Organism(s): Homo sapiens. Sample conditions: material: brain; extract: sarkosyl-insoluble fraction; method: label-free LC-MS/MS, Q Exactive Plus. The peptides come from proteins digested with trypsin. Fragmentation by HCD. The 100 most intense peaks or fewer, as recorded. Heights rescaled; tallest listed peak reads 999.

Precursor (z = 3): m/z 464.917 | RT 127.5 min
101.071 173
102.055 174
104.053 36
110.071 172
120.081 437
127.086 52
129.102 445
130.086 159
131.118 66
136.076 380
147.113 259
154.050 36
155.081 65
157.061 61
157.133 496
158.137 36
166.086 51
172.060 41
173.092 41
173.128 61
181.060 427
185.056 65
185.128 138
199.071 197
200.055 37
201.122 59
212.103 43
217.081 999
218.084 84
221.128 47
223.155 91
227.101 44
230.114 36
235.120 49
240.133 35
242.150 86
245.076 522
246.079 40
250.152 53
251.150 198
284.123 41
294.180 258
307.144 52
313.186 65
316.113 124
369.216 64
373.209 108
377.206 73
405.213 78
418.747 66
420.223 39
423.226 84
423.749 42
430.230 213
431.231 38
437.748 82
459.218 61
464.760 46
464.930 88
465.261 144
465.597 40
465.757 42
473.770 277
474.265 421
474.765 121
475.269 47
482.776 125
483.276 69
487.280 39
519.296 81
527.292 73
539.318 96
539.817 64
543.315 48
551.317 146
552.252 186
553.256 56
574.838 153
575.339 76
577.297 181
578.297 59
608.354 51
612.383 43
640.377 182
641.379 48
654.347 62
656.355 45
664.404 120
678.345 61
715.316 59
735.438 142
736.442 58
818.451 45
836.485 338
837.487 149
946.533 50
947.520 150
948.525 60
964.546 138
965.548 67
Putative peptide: DEAIQTALKEFK
Probability: 0.99
Close rivals: none found
Modifications: none | Calculated monoisotopic mass: 1391.7296 Da | Explained intensity: 62% | Bond coverage: 10 of 11 | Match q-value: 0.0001 | Protein match: RB1-inducible coiled-coil protein 1 (RB1CC1, Q8TDY2) | Species: Homo sapiens | Measured neutral mass: 1391.729 Da | Residues whose order the peaks leave open: D1-E2
Annotated peaks:
101.071 → Q immonium
102.055 → E immonium
120.081 → F immonium
129.102 → y1-H2O
130.086 → y1-NH3
147.113 → y1
155.081 → internal-TA-H2O
157.133 → internal-AI-CO
158.137 → internal-AI-CO iso1
173.092 → internal-TA
185.128 → internal-AI
212.103 → internal-QT-H2O
217.081 → a2
218.084 → a2 iso1
230.114 → internal-QT
242.150 → internal-IQ
245.076 → b2
246.079 → b2 iso1
294.180 → y2
313.186 → internal-AIQ
316.113 → b3
405.213 → y3-H2O
418.747 → y7++
423.226 → y3
473.770 → y8-H2O++
474.265 → y8-NH3++
474.765 → y8-NH3++ iso1
475.269 → y8-NH3++ iso2
482.776 → y8++
483.276 → y8++ iso1
539.318 → y9++
539.817 → y9++ iso1
551.317 → y4
574.838 → y10++
575.339 → y10++ iso1
664.404 → y5
735.438 → y6
736.442 → y6 iso1
836.485 → y7
837.487 → y7 iso1
946.533 → y8-H2O
947.520 → y8-NH3
948.525 → y8-NH3 iso1
964.546 → y8
965.548 → y8 iso1